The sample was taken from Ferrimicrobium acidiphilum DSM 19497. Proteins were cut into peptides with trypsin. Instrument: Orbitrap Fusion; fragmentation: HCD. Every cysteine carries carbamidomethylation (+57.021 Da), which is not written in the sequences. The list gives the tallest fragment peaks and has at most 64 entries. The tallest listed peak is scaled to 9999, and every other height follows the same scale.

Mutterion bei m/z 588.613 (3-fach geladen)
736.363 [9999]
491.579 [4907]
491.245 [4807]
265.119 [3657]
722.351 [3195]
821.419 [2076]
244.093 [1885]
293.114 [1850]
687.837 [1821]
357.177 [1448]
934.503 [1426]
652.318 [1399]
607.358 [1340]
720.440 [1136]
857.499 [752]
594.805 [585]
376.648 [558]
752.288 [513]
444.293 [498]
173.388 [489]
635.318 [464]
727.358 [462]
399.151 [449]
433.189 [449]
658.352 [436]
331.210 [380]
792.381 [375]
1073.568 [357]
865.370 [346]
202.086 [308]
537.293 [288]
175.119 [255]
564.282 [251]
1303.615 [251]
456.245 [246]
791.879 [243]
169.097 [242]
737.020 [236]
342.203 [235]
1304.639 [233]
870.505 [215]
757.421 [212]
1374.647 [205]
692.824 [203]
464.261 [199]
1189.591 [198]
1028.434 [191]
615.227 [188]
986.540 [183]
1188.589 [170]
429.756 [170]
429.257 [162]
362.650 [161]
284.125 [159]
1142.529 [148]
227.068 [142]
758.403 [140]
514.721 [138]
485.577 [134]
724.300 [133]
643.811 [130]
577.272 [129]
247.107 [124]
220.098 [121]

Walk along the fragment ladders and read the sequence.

At charge 3+, a precursor m/z of 588.613 gives a neutral mass of 1762.817 Da.

y ions in order from the C-terminus, measured from water plus a proton (19.018):
y1 175.119: +156.101 = R
y ion 331.210: +156.091 = a gap (could be R, or G + V, in either order)
y ion 444.293: +113.083 = L/I
y ion 607.358: +163.065 = Y
y ion 720.440: +113.082 = L/I
y ion 857.499: +137.059 = H
y ion 986.540: +129.041 = E
y ion 1073.568: +87.028 = S
y ion 1188.589: +115.021 = D
y ion 1303.615: +115.026 = D
Step from the last y ion to MH+: 460.21 = a gap that this step does not resolve

From these steps alone: (460.21 Da)DDSEHLYL(156.091 Da)R. I and L are not distinguished.

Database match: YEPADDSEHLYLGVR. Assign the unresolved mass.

460.21: YEPA, 460.196 by calculation
156.091: GV, 156.090 by calculation
Whole peptide: calculated 1762.816 Da, measured 1762.817.

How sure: near certain, 99%
Peak annotations:
y13++	736.363
y13+++ isotope	491.579
y13+++	491.245
a2	265.119
b2	293.114
y12++	687.837
y11++	652.318
y5	607.358
y6	720.440
y7	857.499
y10++	594.805
y4	444.293
y13-H2O++	727.358
int. PADD	399.151
y3	331.210
y14-H2O++ isotope	792.381
y9	1073.568
y9++	537.293
y1	175.119
y11	1303.615
y14-H2O++	791.879
int. PA	169.097
y10 isotope	1189.591
int. PADDSE	615.227
y8	986.540
y10	1188.589
y7++ isotope	429.756
y7++	429.257
int. PAD	284.125
y11-NH3++	643.811
Probably co-isolated: DQLVSALM(ox)ER/2 at m/z 589.30, with b2 244.093, b3 357.177, b4 456.245, y4 564.282, y5 635.318, y6 722.351, y7 821.419, y8 934.503